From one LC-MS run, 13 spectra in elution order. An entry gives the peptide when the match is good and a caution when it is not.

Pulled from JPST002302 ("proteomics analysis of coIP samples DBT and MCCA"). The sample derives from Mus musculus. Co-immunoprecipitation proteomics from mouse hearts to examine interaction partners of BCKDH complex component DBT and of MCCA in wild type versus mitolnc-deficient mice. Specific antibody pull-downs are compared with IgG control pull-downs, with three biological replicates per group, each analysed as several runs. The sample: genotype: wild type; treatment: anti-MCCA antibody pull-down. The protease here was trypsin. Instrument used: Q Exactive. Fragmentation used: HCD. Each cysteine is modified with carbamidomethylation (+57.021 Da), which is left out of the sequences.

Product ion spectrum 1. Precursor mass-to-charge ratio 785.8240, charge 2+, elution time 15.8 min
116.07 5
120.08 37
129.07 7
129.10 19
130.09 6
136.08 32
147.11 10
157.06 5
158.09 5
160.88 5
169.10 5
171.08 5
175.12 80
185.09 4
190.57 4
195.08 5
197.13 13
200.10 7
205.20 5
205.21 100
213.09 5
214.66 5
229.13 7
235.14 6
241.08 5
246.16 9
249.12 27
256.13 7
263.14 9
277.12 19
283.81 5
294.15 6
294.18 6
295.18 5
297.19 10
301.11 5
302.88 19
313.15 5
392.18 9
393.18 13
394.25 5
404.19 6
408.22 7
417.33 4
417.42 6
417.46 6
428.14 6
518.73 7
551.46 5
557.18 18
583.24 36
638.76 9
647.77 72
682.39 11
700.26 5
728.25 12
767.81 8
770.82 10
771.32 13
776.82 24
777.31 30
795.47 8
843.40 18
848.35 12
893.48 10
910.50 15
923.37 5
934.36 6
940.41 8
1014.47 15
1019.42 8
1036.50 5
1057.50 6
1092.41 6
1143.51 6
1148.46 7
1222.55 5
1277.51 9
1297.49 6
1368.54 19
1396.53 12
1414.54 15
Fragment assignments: 120.08 immonium F, 136.08 immonium Y, 158.09 y1-NH3, 175.12 y1, 229.13 y2-NH3, 246.16 y2, 249.12 a2, 277.12 b2, 301.11 internal EGN, 428.14 b3, 557.18 b4, 638.76 y11-H2O 2+, 647.77 y11 2+, 728.25 b6, 776.82 precursor-H2O 2+, 777.31 precursor-NH3 2+, 843.40 y7, 940.41 y8-NH3, 1014.47 y9, 1143.51 y10, 1277.51 y11-NH3, 1368.54 a12, 1396.53 b12
Peptide: FEEEGNPYYSSAR plus a sodium ion in place of a proton (+21.982 Da), site not determined - good
Organism: Mus musculus

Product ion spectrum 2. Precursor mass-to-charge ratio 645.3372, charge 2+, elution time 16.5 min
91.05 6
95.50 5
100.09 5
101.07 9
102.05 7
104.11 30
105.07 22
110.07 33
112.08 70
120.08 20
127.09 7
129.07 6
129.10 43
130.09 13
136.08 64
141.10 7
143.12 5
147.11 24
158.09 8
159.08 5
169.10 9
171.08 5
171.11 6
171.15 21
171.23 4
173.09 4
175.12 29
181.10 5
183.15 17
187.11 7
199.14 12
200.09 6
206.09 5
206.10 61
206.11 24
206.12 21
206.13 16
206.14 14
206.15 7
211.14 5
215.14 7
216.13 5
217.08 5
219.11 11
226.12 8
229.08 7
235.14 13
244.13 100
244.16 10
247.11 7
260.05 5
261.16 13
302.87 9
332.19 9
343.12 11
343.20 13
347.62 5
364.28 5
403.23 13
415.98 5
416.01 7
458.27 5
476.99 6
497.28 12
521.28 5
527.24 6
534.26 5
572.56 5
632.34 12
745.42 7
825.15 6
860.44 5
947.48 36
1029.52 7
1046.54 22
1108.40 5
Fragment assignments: 101.07 immonium Q, 129.10 y1-H2O, 130.09 y1-NH3, 147.11 y1, 216.13 a2, 226.12 b2-H2O, 244.13 b2, 261.16 y2, 332.19 y3, 343.20 b3, 403.23 y4, 527.24 b5-H2O, 632.34 y6, 745.42 y7, 860.44 y8, 947.48 y9, 1029.52 b10, 1046.54 y10
Peptide: (fo)-SKVSDLTQAANK - good
Precursor error: -1.9 ppm
Backbone bonds with an ion: 9 of 11
Organism: Mus musculus

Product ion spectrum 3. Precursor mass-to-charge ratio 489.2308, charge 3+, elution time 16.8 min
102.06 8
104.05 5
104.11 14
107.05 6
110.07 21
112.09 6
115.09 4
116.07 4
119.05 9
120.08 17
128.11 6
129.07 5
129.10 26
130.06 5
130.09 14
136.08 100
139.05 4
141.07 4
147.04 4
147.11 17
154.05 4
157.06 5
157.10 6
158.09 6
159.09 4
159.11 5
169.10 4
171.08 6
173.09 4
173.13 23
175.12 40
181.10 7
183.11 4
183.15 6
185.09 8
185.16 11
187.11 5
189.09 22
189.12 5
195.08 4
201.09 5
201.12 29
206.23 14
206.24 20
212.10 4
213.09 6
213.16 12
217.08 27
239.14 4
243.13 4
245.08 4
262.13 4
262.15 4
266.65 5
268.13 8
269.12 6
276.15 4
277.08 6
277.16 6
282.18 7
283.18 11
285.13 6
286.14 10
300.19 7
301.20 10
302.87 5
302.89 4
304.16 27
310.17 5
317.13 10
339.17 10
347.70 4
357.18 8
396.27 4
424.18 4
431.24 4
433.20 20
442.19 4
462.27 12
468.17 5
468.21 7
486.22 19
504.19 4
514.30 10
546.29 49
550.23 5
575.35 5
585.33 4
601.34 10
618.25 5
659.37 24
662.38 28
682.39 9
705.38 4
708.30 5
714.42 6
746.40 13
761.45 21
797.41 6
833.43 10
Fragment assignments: 102.06 immonium E, 104.05 immonium M, 112.09 immonium R-NH3, 157.10 a2, 158.09 y1-NH3, 175.12 y1, 185.09 b2, 268.13 b3-H2O, 286.14 b3, 304.16 y2, 339.17 b4-H2O, 357.18 b4, 433.20 y3, 468.21 b5-H2O, 486.22 b5, 546.29 y4, 659.37 y5, 746.40 y6, 833.43 y7
Peptide: (+26)-TGTAEM(ox)SSILEER - good
Precursor error: -4.1 ppm
Backbone bonds with an ion: 11 of 12
Organism: Mus musculus

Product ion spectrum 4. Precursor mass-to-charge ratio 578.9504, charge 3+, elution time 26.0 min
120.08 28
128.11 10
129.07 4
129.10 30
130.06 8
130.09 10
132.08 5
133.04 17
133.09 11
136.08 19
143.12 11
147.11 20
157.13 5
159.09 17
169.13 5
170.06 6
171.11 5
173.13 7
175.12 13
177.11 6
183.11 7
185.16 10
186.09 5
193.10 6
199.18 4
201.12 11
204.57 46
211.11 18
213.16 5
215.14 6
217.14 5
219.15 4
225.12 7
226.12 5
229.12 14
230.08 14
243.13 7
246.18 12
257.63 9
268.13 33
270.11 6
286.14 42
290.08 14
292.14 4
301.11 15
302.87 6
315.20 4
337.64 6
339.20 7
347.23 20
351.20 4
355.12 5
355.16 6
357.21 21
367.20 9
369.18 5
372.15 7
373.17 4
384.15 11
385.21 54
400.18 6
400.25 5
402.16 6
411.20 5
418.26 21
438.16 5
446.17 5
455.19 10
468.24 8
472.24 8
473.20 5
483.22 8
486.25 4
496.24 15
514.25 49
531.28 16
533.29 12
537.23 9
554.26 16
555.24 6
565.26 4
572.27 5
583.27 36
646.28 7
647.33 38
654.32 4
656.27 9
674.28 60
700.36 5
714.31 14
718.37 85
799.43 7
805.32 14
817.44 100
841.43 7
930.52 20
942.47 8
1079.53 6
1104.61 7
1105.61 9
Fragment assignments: 129.10 y1-H2O, 130.09 y1-NH3, 133.04 immonium C(cam), 143.12 internal VA-CO, 147.11 y1, 171.11 internal VA, 185.16 internal IV-CO, 186.09 internal AN, 201.12 a2, 211.11 b2-H2O, 213.16 internal IV, 229.12 b2, 230.08 internal ND, 246.18 y2, 268.13 b3-H2O, 286.14 b3, 290.08 internal EC, 301.11 internal AND, 347.23 y3, 357.21 a4, 367.20 b4-H2O, 372.15 internal ANDA, 373.17 internal SGVE, 385.21 b4, 400.18 internal VAND, 400.25 y4-H2O, 402.16 internal NDAT, 418.26 y4, 446.17 internal GVEC, 486.25 a5, 496.24 b5-H2O, 514.25 b5, 533.29 y5, 646.28 a6, 647.33 y6, 656.27 b6-H2O, 674.28 b6, 700.36 y7-H2O, 718.37 y7, 799.43 y8-H2O, 805.32 b7, 817.44 y8, 930.52 y9
Peptide: (ac)-VSGVECMIVANDATVK - good
Precursor error: -2.0 ppm
Backbone bonds with an ion: 14 of 15
Organism: Mus musculus

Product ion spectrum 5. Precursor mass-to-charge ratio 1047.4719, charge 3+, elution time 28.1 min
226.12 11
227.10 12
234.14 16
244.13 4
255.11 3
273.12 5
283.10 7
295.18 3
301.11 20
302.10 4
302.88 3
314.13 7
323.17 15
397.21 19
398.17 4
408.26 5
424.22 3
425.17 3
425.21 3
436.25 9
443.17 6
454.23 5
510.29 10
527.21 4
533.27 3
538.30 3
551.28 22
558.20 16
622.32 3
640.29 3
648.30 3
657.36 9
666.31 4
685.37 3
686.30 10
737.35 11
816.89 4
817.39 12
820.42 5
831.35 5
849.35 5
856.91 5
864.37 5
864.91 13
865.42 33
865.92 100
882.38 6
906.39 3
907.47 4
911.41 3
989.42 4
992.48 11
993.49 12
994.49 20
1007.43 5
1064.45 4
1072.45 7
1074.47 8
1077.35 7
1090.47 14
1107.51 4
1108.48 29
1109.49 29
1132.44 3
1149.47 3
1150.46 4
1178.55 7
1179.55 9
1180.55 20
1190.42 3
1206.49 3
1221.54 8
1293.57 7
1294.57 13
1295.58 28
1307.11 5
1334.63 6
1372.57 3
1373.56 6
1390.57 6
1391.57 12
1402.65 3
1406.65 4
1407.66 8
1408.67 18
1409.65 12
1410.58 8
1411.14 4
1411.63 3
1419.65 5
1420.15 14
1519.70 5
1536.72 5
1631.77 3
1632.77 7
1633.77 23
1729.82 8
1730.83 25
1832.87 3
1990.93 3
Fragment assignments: 234.14 y2, 397.21 y3, 454.23 y7 2+, 510.29 y4, 648.30 y11 2+, 657.36 y5, 820.42 y6, 907.47 y7, 1108.48 b20-H2O 2+, 1178.55 y20 2+, 1180.55 y10, 1295.58 y11, 1307.11 y22 2+, 1411.14 y24-NH3 2+
Peptide: MNGQPQENYK(me)NTPPTMDTDGSYFLYSK - speculative

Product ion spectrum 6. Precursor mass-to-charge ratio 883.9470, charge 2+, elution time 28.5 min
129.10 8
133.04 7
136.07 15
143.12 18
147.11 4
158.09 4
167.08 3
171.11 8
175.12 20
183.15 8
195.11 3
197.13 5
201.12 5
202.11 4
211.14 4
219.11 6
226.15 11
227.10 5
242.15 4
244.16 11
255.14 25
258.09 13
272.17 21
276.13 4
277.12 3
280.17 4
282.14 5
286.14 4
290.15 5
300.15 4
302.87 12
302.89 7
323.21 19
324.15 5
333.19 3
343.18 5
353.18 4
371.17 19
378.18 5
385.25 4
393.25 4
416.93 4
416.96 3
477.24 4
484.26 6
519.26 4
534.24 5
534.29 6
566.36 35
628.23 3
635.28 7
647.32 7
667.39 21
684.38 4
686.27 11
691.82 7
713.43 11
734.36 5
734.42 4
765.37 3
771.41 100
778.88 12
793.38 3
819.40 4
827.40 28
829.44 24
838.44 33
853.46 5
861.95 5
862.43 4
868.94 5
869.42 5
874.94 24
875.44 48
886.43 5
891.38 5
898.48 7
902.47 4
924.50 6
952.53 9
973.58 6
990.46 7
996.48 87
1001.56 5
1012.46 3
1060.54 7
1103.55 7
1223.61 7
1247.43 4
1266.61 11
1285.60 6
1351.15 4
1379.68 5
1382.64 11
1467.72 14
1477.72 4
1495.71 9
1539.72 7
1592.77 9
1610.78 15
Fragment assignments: 133.04 immonium C(cam), 136.07 immonium Y, 158.09 y1-NH3, 175.12 y1, 183.15 a2, 211.14 b2, 255.14 y2-NH3, 258.09 internal PC, 272.17 y2, 343.18 a3, 371.17 b3, 385.25 y3, 484.26 b4, 534.24 internal PCIY, 647.32 b5, 684.38 y7, 771.41 y8, 778.88 y14 2+, 827.40 y15 2+, 874.94 precursor-H2O 2+, 875.44 precursor-NH3 2+, 891.38 y9-NH3, 990.46 y10-NH3, 996.48 b8, 1103.55 y11-NH3, 1266.61 y12-NH3, 1379.68 y13-NH3, 1382.64 b13, 1467.72 a14, 1495.71 b14, 1539.72 y14-NH3, 1592.77 b15
Peptide: LPCIYLVDSGGANLPR, carrying a sodium ion in place of a proton (+21.982 Da) at an undetermined site - good
Organism: Mus musculus

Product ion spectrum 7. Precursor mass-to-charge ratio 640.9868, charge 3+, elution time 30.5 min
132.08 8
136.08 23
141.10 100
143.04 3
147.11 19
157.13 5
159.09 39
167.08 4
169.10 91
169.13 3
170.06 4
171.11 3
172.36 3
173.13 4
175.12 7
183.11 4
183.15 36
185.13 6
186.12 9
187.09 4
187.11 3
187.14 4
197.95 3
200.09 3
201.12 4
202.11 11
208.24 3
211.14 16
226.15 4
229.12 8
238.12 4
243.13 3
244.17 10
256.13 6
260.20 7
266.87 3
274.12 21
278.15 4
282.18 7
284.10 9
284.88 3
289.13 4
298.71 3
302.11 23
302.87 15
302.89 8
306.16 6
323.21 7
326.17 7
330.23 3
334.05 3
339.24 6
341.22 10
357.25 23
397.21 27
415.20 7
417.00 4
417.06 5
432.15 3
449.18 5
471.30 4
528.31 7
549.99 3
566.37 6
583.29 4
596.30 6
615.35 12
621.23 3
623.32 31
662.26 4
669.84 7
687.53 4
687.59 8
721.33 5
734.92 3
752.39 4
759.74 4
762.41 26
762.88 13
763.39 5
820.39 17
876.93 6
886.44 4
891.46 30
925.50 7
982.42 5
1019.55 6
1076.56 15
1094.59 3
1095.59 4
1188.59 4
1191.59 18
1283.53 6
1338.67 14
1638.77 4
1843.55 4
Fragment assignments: 141.10 a2, 147.11 y1, 157.13 internal AI-CO, 159.09 immonium W, 169.10 b2, 183.15 internal PI-CO, 185.13 internal AI, 186.12 internal GK, 201.12 internal ID-CO, 211.14 internal PI, 229.12 internal ID, 260.20 y2, 274.12 internal DW-CO, 282.18 b3, 302.11 internal DW, 339.24 y3-H2O, 357.25 y3, 397.21 b4, 415.20 internal IDW, 449.18 internal DWF, 471.30 y4, 528.31 y5, 583.29 b5, 596.30 y11 2+, 615.35 y6, 669.84 y12 2+, 762.41 y7, 762.88 y13 2+, 820.39 y14 2+, 876.93 y15 2+, 891.46 y8, 1019.55 y9, 1076.56 y10, 1191.59 y11, 1338.67 y12
Peptide: (+26)-AAIDWFDGKEFSGNPIK - good
Precursor error: -1.7 ppm
Backbone bonds with an ion: 15 of 16

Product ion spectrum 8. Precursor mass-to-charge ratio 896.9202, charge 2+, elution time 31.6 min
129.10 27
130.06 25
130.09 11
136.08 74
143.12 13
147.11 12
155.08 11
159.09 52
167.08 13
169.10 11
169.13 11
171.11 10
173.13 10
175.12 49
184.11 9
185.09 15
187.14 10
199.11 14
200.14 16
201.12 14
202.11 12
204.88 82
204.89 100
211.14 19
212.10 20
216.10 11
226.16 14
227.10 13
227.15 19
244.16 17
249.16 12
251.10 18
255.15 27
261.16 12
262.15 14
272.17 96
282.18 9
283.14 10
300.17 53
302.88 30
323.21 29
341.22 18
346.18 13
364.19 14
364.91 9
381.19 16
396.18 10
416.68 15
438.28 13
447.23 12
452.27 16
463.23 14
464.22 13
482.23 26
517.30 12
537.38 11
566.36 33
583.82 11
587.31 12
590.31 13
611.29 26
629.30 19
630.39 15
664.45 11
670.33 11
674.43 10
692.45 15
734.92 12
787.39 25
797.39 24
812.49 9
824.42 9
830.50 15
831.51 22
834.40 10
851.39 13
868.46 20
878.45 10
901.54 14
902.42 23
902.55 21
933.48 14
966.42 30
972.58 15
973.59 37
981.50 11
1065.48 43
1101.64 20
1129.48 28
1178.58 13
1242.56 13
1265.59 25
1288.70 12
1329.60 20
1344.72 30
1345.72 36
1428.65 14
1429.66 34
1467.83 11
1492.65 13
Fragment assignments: 136.08 immonium Y, 159.09 immonium W, 175.12 y1, 272.17 a2, 300.17 b2, 346.18 internal LYS-H2O, 364.19 internal LYS, 463.23 b3, 587.31 y5-CH4SO, 787.39 y7-CH4SO, 851.39 y7, 902.42 y8-CH4SO, 966.42 y8, 1065.48 y9-CH4SO, 1129.48 y9, 1242.56 b10, 1265.59 y11-CH4SO, 1329.60 y11, 1428.65 y12-CH4SO, 1429.66 y12-CH4SO isotope, 1492.65 y12
Peptide: WLYSLYDAETLM(ox)DR selected as M+1 - fair

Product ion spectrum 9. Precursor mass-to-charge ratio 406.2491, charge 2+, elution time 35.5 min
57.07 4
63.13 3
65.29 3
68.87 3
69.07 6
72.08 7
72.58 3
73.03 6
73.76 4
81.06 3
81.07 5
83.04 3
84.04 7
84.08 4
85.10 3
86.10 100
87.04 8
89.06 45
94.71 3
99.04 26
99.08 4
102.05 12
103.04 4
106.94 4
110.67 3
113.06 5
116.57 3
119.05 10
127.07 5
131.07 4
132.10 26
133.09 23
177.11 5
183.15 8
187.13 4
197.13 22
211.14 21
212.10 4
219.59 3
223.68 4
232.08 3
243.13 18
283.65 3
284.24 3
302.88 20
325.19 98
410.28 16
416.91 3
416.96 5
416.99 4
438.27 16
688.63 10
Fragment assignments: 84.04 immonium E-H2O, 86.10 immonium L/I, 102.05 immonium E, 132.10 y1, 183.15 a2, 211.14 b2, 243.13 y2-H2O, 325.19 b3, 410.28 a4, 438.27 b4
Peptide: (+26)-LANLIEI - good
Precursor error: -1.8 ppm
Backbone bonds with an ion: 4 of 6

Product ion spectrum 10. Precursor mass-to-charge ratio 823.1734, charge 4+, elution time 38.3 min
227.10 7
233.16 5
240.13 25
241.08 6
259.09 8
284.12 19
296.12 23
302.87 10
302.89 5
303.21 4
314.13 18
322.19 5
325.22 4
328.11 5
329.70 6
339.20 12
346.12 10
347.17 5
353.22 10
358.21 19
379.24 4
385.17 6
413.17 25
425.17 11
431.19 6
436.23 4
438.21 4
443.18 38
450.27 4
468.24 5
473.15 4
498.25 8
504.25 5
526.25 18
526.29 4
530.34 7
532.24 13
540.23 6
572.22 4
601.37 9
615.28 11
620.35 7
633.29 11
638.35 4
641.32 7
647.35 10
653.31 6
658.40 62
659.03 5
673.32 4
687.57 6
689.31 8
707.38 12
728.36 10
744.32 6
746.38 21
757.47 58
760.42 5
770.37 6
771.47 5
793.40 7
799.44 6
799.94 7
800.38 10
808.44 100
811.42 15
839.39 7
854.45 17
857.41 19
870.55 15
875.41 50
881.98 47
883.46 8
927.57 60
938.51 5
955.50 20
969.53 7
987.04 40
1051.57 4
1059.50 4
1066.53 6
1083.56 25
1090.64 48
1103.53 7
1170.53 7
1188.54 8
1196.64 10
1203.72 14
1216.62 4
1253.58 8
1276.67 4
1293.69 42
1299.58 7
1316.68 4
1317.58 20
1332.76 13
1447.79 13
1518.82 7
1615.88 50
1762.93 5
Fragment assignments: 227.10 internal EP, 241.08 internal EE-H2O, 259.09 internal EE, 284.12 internal PAD, 296.12 internal EPS-H2O, 303.21 y2, 314.13 internal EPS, 328.11 internal SEE-H2O, 329.70 y6 2+, 346.12 internal SEE, 358.21 internal PLF, 379.24 y7 2+, 413.17 internal PADE, 431.19 internal FPAD, 438.21 b7 2+, 443.18 internal EPSE, 468.24 b4-CH4SO, 504.25 a4, 526.25 internal PADEL, 530.34 y4, 532.24 b4, 540.23 internal PSEEP, 601.37 y5, 615.28 b5-H2O, 633.29 b5, 641.32 internal PLFPAD, 653.31 internal PSEEPL, 658.40 y6, 689.31 internal PADELY, 728.36 b6-H2O, 746.38 b6, 757.47 y7, 799.44 y15-H2O 2+, 799.94 y15-NH3 2+, 808.44 y15 2+, 811.42 b7-CH4SO, 857.41 b7-H2O, 870.55 y8, 875.41 b7, 881.98 y16 2+, 927.57 y9, 938.51 y17 2+, 987.04 y18 2+, 1051.57 y19 2+, 1059.50 b9, 1090.64 y10, 1170.53 b10-H2O, 1188.54 b10, 1203.72 y11, 1253.58 b11-CH4SO, 1299.58 b11-H2O, 1317.58 b11, 1332.76 y12, 1447.79 y13, 1518.82 y14, 1615.88 y15, 1762.93 y16
Peptide: (ac)-KM(ox)DVTIEPSEEPLFPADELYGIVGANLKR - fair

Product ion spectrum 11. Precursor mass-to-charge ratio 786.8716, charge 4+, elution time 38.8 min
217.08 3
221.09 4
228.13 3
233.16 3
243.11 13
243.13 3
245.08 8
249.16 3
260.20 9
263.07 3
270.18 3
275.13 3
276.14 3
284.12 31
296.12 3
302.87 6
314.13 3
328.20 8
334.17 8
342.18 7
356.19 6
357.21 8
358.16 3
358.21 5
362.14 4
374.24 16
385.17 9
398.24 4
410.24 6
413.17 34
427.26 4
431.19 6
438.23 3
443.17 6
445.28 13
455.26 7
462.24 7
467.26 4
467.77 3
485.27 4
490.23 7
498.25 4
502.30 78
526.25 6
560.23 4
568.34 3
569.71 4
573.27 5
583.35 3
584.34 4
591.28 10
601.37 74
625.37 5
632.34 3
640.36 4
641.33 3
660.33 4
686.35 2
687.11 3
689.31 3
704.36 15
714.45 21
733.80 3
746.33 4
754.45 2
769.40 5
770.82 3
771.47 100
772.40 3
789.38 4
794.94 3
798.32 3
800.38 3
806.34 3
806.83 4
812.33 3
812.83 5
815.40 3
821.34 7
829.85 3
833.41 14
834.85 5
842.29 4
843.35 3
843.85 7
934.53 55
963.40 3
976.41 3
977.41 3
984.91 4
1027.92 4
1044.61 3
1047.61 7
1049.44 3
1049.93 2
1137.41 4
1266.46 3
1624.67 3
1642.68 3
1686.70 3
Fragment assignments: 217.08 internal DE-CO, 221.09 internal YG, 228.13 internal NL, 243.11 internal GAN, 243.13 internal IE, 245.08 internal DE, 260.20 y2, 263.07 internal M(ox)D, 270.18 internal GIV, 276.14 b2, 284.12 internal PAD, 296.12 internal EPS-H2O, 314.13 internal EPS, 334.17 internal LYG, 342.18 internal VGAN, 356.19 internal GANL, 357.21 y3-NH3, 358.16 internal DEL, 358.21 internal PLF, 362.14 internal M(ox)DV, 374.24 y3, 413.17 internal PADE, 427.26 y4-H2O, 431.19 internal FPAD, 445.28 y4, 455.26 internal PLFP, 462.24 a4, 467.77 y9 2+, 485.27 y5-NH3, 490.23 b4, 502.30 y5, 526.25 internal PADEL, 573.27 b5-H2O, 584.34 y6-NH3, 591.28 b5, 601.37 y6, 640.36 b6-CH4SO, 641.33 internal PLFPAD, 686.35 b6-H2O, 689.31 internal PADELY, 704.36 b6, 714.45 y7, 754.45 y8-NH3, 769.40 b7-CH4SO, 771.47 y8, 815.40 b7-H2O, 833.41 b7, 843.35 b14 2+, 934.53 y9, 984.91 b17 2+, 1047.61 y10
Peptide: KM(ox)DVTIEPSEEPLFPADELYGIVGANLK with an iron(III) ion in place of three protons (+52.911 Da) (unlocalised) - good
Organism: Mus musculus

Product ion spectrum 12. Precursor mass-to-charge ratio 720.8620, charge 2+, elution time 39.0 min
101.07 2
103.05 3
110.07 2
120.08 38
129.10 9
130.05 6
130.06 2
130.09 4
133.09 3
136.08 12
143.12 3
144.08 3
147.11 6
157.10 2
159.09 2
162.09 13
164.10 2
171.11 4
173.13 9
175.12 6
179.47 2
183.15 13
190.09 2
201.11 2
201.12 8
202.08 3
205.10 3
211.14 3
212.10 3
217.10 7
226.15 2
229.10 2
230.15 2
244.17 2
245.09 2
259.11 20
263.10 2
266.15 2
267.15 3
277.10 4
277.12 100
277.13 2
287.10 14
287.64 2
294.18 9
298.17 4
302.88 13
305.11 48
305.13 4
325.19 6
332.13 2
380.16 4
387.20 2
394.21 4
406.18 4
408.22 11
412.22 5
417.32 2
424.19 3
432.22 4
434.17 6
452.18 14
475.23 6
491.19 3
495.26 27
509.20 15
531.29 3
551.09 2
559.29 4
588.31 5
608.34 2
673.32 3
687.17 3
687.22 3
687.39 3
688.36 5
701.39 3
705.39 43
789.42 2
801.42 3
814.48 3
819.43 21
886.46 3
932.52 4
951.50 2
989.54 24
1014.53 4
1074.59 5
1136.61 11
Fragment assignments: 120.08 immonium F, 129.10 y1-H2O, 130.05 a1, 130.09 y1-NH3, 143.12 internal GI-CO, 147.11 y1, 171.11 internal GI, 173.13 internal IS-CO, 183.15 internal PI-CO, 201.12 internal IS, 202.08 internal SN, 205.10 internal FG, 211.14 internal PI, 212.10 internal NP, 277.12 a2, 287.10 b2-H2O, 294.18 y2, 298.17 internal PIS, 305.11 b2, 325.19 internal INP, 408.22 y3, 412.22 internal NPIS, 424.19 a3, 432.22 internal FGIN, 434.17 b3-H2O, 452.18 b3, 491.19 b4-H2O, 495.26 y4, 509.20 b4, 559.29 internal PISNF, 608.34 y5, 687.39 y6-H2O, 688.36 y6-NH3, 705.39 y6, 801.42 y7-H2O, 819.43 y7, 932.52 y8, 989.54 y9, 1136.61 y10
Peptide: (ac)-DFFGINPISNFK - fair

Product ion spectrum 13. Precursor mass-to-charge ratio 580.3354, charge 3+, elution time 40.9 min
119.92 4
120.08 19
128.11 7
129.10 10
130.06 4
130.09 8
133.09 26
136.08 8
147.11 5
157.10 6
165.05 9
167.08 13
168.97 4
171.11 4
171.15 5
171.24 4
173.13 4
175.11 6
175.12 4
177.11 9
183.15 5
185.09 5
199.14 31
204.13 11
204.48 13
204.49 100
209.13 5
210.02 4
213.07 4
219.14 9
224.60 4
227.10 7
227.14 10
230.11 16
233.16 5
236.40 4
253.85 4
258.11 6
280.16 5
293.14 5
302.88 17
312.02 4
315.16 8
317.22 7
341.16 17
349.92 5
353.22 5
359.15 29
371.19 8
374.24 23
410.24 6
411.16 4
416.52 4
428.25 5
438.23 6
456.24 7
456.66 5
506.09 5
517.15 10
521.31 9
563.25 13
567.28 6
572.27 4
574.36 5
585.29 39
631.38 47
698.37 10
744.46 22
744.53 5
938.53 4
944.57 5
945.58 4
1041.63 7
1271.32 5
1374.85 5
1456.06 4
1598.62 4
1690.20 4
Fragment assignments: 129.10 y1-H2O, 130.09 y1-NH3, 147.11 y1, 199.14 a2, 204.13 y2, 209.13 b2-H2O, 227.14 b2, 315.16 internal GSIG, 317.22 y3, 359.15 internal TQE, 371.19 internal QEL, 374.24 y4, 428.25 a4, 438.23 b4-H2O, 456.24 b4, 521.31 y11 2+, 567.28 b5-H2O, 574.36 y6, 585.29 b5, 631.38 y7, 698.37 b6, 744.46 y8, 944.57 y10, 1041.63 y11
Peptide: (ac)-AITQELPSLLGSIGLGK - good
Precursor error: -1.9 ppm
Backbone bonds with an ion: 12 of 16
Organism: Mus musculus